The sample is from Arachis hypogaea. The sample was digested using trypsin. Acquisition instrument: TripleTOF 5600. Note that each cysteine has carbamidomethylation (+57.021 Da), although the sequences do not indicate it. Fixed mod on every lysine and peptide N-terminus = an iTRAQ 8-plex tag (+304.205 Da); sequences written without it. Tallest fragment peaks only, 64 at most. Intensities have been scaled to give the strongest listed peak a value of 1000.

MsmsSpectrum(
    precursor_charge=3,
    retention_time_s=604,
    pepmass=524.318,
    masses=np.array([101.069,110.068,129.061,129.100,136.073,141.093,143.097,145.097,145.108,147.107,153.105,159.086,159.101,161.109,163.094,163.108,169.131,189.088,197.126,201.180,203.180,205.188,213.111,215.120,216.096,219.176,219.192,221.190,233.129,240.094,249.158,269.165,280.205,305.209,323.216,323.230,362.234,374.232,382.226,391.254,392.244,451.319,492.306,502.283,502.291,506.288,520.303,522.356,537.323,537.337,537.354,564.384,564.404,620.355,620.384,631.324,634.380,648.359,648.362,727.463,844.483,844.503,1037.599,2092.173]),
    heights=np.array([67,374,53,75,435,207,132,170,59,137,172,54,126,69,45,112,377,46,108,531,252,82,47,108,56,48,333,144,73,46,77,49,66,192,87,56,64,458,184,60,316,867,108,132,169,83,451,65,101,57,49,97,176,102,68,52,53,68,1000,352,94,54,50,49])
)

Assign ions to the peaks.
y1 at 451.319, y2 at 564.404, y3 at 727.463, b1 at 392.244, b2 at 520.303, b3 at 648.362, b5 at 844.483, b2-H2O at 502.291, a2 at 492.306, Imm-Y at 136.073

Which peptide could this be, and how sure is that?
SQQPVYLK
ID confidence: 99%

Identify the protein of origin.
Glucose-6-phosphate isomerase (Ahy_B10g105390, A0A444X813), residues 413 to 420; number of other genes with the same peptide: 1.

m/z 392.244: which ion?
The peak at m/z 392.244 is the ion b1, which here means the first residue (S), charge 1+.